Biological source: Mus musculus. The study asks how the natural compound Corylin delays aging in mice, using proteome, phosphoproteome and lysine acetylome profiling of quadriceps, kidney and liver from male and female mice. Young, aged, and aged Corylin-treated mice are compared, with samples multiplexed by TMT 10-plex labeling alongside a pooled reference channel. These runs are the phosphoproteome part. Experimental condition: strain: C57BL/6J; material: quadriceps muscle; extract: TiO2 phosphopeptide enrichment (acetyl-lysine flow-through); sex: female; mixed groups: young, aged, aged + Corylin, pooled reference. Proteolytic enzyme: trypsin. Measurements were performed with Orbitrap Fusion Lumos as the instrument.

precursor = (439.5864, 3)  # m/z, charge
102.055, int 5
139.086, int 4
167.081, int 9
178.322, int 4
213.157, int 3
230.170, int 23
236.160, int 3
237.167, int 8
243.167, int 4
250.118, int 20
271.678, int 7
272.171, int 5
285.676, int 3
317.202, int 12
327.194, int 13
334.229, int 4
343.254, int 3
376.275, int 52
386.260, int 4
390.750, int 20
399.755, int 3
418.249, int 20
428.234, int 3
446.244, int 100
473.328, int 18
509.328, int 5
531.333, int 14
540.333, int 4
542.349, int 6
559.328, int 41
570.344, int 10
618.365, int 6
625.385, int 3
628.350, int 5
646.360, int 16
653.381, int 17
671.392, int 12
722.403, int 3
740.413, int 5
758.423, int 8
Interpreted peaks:
376.275: y1
473.328: y2
237.167: y2^2
570.344: y3
285.676: y3^2
671.392: y4
758.423: y5
317.202: b1
446.244: b2
559.328: b3
646.360: b4
653.381: y4-18
327.194: y4-18^2
740.413: y5-18
428.234: b2-18
628.350: b4-18
418.249: a2
531.333: a3
618.365: a4
102.055: imm. E
230.170: intact tag
What it could be:
#1 [TMT6plex]-SEISTD[Dehydrated]PK[TMT6plex] | 0.85
#2 something else | 0.15
Precursor error: -1.2 ppm
Share of listed intensity explained: 78%
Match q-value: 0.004
From protein: Serine/arginine repetitive matrix protein 2 (Srrm2, Q8BTI8)
Taxon: Mus musculus
Observed mass: 1315.737 Da
Residues the ladder does not order: none